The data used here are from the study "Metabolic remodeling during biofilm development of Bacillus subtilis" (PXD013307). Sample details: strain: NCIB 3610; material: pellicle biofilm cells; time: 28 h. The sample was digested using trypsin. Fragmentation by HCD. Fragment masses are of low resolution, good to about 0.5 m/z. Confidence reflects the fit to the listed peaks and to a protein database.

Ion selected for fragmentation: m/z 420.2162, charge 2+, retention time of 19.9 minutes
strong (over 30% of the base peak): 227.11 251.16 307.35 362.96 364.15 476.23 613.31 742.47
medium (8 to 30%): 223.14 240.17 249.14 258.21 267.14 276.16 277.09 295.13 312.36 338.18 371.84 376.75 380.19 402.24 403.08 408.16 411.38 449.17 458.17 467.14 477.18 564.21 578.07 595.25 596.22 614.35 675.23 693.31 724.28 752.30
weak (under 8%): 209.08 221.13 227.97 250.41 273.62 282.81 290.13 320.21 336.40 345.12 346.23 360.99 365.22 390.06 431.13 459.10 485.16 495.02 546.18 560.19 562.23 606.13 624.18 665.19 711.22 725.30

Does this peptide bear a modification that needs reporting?
No, none.

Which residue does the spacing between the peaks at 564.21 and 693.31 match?
Observed 129.10, residue mass 129.04, matched to glutamate (E).

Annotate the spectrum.
613.31: y5, 742.47: y6, 476.23: y4, 307.35: y5++, 227.11: b2, 411.38: p-H2O++, 614.35: y5 isotope, 276.16: y2, 693.31: b6, 675.23: b6-H2O, 564.21: b5, 371.84: y6++, 546.18: b5-H2O, 345.12: y3-H2O, 209.08: b2-H2O

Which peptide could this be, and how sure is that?
PEHLSEK (high)

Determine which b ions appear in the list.
b2, b5 and b6.

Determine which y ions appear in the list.
y2, y4, y5 and y6.